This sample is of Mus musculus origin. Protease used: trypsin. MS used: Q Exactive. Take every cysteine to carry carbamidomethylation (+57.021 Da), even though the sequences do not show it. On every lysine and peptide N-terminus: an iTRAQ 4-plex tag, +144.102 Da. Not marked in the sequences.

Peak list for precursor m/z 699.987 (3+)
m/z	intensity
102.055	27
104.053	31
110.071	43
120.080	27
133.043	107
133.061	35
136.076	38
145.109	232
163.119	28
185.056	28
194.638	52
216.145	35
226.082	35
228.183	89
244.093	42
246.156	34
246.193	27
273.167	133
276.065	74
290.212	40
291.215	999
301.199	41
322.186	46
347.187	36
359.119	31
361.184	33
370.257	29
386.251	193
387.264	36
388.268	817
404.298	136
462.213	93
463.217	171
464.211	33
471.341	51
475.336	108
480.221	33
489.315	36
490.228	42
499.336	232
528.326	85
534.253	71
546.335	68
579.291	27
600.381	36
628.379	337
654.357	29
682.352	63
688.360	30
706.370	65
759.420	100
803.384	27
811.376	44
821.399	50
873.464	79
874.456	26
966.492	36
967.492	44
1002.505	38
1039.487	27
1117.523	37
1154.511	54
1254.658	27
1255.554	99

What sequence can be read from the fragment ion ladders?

The precursor is at m/z 699.987, its charge is 3+, and its neutral mass is 2096.939 Da.

y-ion ladder, read starting at the C-terminus, from H2O plus a proton (19.018):
y1 291.215: +272.197 = K(+144.10)
y2 388.268: +97.053 = P
y3 489.315: +101.047 = T
y4 546.335: +57.020 = G
y5 706.370: +160.035 = C(+57.02)
y6 821.399: +115.029 = D
How far from the last y ion to MH+? 1276.55 = an unread stretch

From a start of one proton (1.007), the b ions read from the N-terminal end:
b1 273.167: +272.160 = Q with the terminal +144.10
b2 386.251: +113.084 = L/I
b3 499.336: +113.085 = L/I
b4 628.379: +129.043 = E
b5 759.420: +131.041 = M
b6 873.464: +114.044 = N
b7 1002.505: +129.041 = E
b8 1117.523: +115.018 = D

b 1117.523 plus y 821.399 differs from the neutral mass plus two protons by 160.03 = C(+57.02)

The peptide assignment is QLLEMNEDCDCGTPK, for which the calculated mass is 2096.942 Da. The mass differences alone cannot distinguish L from I.

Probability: 99%
Peak identities: 291.215 (y1); 388.268 (y2); 628.379 (b4); 145.109 (cleaved tag); 499.336 (b3); 386.251 (b2); 273.167 (b1); 133.043 (imm(C(cam))); 759.420 (b5); 528.326 (y4-H2O); 873.464 (b6); 276.065 (internal DC); 546.335 (y4); 706.370 (y5); 194.638 (y2(2+)); 471.341 (a3); 821.399 (y6); 244.093 (internal NE); 1002.505 (b7); 1117.523 (b8); 600.381 (a4); 489.315 (y3); 226.082 (internal NE-H2O); 359.119 (internal NED); 104.053 (imm(M)); 688.360 (y5-H2O); 370.257 (y2-H2O); 102.055 (imm(E)); 803.384 (y6-H2O)